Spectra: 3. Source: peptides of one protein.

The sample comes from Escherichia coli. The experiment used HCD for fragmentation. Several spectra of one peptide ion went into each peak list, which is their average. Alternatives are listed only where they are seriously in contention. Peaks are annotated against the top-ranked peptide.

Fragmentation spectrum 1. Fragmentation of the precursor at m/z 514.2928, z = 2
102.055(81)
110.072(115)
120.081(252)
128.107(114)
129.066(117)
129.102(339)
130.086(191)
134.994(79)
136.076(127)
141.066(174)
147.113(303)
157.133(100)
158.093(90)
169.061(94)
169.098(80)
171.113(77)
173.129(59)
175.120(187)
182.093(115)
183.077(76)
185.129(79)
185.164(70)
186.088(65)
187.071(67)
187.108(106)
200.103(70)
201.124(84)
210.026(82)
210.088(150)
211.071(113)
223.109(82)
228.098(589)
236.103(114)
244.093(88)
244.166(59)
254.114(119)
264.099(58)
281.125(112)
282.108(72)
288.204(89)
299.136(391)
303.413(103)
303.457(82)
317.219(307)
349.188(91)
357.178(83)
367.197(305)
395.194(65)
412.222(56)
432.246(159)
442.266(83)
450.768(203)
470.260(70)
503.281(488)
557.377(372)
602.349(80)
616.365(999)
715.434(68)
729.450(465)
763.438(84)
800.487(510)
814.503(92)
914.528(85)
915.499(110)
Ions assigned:
* 147.113 = y1 +K
* 317.219 = y3 +GL
* 432.246 = y4 +D
* 503.281 = y5 +A
* 616.365 = y6 +L
* 729.450 = y7 +L
* 800.487 = y8 +A
* 914.528 = y9 +N
* 228.098 = b2 +[+42.0106]-AN
* 299.136 = b3 +A
* 412.222 = b4 +L
* 129.102 = y1-H2O
* 130.086 = y1-NH3
* 210.088 = b2-H2O
* 211.071 = b2-NH3
* 281.125 = b3-H2O
* 282.108 = b3-NH3
* 395.194 = b4-NH3
* 200.103 = a2
* 157.133 = internal AL-CO
* 158.093 = internal NA-CO
* 171.113 = internal GL
* 185.129 = internal AL
* 186.088 = internal NA
* 187.071 = internal AD
* 244.093 = internal ADG
* 357.178 = internal LADG
Sequence: [+42.0106]-ANALLADGLK, almost certain

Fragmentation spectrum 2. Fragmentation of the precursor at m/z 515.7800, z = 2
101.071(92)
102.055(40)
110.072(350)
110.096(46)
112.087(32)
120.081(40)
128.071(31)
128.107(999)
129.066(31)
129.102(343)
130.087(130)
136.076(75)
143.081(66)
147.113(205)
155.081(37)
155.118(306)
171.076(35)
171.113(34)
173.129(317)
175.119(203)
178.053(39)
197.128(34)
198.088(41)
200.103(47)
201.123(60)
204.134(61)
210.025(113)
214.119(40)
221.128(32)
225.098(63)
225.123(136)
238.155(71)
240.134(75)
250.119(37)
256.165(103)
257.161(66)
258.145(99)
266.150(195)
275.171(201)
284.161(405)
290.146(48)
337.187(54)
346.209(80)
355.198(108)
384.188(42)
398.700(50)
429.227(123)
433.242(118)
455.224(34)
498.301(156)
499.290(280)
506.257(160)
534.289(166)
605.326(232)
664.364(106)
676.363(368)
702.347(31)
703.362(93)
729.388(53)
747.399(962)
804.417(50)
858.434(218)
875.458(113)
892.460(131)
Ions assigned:
* 147.113 = y1 +K
* 275.171 = y2 +Q
* 346.209 = y3 +A
* 433.242 = y4 +S
* 534.289 = y5 +T
* 605.326 = y6 +A
* 676.363 = y7 +A
* 747.399 = y8 +A
* 875.458 = y9 +Q
* 284.161 = b2 +[+42.0106]-LQ
* 355.198 = b3 +A
* 129.102 = y1-H2O
* 130.087 = y1-NH3
* 257.161 = y2-H2O
* 258.145 = y2-NH3
* 729.388 = y8-H2O
* 858.434 = y9-NH3
* 429.227 = y9-H2O++
* 266.150 = b2-H2O
* 337.187 = b3-H2O
* 128.107 = a1
* 256.165 = a2
* 143.081 = internal AA
* 200.103 = internal QA
* 214.119 = internal AAA
* 101.071 = immonium Q
Sequence: [+42.0106]-LQAAATSAQK, almost certain

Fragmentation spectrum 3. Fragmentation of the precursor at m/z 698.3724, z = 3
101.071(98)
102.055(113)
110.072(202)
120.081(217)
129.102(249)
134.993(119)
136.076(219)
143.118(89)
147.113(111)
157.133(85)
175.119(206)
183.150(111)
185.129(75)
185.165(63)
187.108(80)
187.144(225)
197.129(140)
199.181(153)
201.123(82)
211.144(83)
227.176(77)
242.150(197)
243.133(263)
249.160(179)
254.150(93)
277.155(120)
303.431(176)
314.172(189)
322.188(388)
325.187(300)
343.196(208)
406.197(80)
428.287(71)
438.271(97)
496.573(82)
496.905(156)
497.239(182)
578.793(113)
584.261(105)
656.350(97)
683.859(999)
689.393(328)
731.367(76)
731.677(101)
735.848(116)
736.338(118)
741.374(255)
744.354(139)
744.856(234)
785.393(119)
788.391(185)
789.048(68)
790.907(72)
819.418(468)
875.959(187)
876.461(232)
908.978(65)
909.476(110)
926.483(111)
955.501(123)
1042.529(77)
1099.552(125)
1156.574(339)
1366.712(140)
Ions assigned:
* 175.119 = y1 +R
* 656.350 = y4 +YW[+3.9949]K
* 785.393 = y5 +E
* 955.501 = y7 +GI
* 1042.529 = y8 +S
* 1099.552 = y9 +G
* 1156.574 = y10 +G
* 578.793 = y10++
* 1366.712 = y12 +PL
* 683.859 = y12++
* 741.374 = y13++ +D
* 790.907 = y14++ +V
* 819.418 = y15++ +G
* 875.959 = y16++ +L
* 926.483 = y17++ +T
* 242.150 = b3 +AGL
* 343.196 = b4 +T
* 325.187 = b4-H2O
* 438.271 = b5-H2O
* 101.071 = a2
* 183.150 = internal PL-CO
* 211.144 = internal PL
* 243.133 = internal IE
* 406.197 = internal IEY
* 102.055 = immonium E
* 136.076 = immonium Y
* 876.461 = y16++ M+1
Sequence: AGLTLGVDPLGGSGIEYW[+3.9949]KR, almost certain

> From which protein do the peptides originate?
Phosphoglucomutase (pgm, P36938).

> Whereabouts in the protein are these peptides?
ANALLADGLK (177-186), AGLTLGVDPLGGSGIEYWKR (227-246), LQAAATSAQK (448-457).

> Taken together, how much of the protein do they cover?
The protein has 546 residues and they cover 40 of them (7%).